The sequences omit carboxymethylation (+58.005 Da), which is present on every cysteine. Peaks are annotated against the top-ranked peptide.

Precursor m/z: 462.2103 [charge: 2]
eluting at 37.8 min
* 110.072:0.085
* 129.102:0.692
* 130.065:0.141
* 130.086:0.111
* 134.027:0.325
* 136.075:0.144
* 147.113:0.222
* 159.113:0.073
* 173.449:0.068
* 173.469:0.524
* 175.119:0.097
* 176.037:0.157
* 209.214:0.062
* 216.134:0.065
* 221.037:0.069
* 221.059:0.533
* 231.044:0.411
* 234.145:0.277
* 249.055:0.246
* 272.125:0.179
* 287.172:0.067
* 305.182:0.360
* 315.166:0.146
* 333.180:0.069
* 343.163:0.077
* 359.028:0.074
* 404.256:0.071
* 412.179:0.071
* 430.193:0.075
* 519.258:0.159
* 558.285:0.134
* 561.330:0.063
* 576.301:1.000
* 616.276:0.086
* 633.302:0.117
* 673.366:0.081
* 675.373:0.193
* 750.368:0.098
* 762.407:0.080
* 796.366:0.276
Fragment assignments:
- y1-H2O, 129.102
- y1-NH3, 130.086
- a1, 134.027
- y1, 147.113
- y2-H2O, 216.134
- a2, 221.059
- b2-H2O, 231.044
- y2, 234.145
- b2, 249.055
- internal VN[Deamidated]G, 272.125
- y3-H2O, 287.172
- y3, 305.182
- internal GVAS, 315.166
- internal N[Deamidated]GVA, 343.163
- y4, 404.256
- y6-H2O, 558.285
- y6, 576.301
- y7, 675.373
- y8, 762.407
Rank 1: CSVN[Deamidated]GVASK
Estimated probability: 95%
Other contenders: none found
PTMs: deamidation on N4 | Mass error: -0.6 ppm | Share of listed intensity explained: 67% | Species: Homo sapiens | Precursor neutral mass: 922.406 Da | Stretches of unproven order: N4-G5

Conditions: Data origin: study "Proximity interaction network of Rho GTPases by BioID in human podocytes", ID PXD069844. The biological source of the sample is Homo sapiens. Sample details: material: immortalized podocytes, streptavidin pulldown. For digestion, trypsin was used. Instrument: Orbitrap Fusion.